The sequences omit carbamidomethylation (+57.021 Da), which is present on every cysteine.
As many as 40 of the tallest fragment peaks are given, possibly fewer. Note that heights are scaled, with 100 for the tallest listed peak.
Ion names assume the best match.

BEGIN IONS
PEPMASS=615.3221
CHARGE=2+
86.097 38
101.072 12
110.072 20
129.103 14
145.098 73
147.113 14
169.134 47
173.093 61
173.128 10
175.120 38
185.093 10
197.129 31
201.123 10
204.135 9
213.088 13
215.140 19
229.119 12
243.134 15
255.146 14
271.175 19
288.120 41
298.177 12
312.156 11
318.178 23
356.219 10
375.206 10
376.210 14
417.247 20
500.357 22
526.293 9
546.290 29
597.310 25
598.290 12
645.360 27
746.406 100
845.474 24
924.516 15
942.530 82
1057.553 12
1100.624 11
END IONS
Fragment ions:
| m/z | ion |
|---|---|
| 147.11 | y1 |
| 204.14 | y2 |
| 318.18 | y3 |
| 417.25 | y4 |
| 546.29 | y5 |
| 645.36 | y6 |
| 746.41 | y7 |
| 845.47 | y8 |
| 942.53 | y9 |
| 1057.55 | y10 |
| 173.09 | b2 |
| 288.12 | b3 |
| 129.10 | y1-H2O |
| 924.52 | y9-H2O |
| 145.10 | a2 |
| 169.13 | int(PV-CO) |
| 173.13 | int(VT-CO) |
| 185.09 | int(DP-CO) |
| 197.13 | int(PV) |
| 201.12 | int(VT) |
| 213.09 | int(DP) |
| 229.12 | int(VE) |
| 298.18 | int(PVT) |
| 312.16 | int(DPV) |
| 526.29 | int(PVTVE) |
Peptide candidates:
* TADPVTVEVNGK | 99%
Modified residues: none
Mass error: -0.2 ppm
Share of listed intensity explained: 72%
Bond coverage: 10 of 11
Protein: Lipid kinase BmrU (bmrU, A0ABY3YV39)
Position in protein: 394-405
Order taken from the database: T1-A2

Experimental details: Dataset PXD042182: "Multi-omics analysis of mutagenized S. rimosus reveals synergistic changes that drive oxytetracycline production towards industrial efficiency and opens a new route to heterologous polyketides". The origin of the sample is Streptomyces rimosus subsp. rimosus. Experimental condition: material: cells. Protein digestion was performed with trypsin. Instrument for these spectra: Q Exactive HF. Charge deconvolution was applied to those fragments whose charge was readable.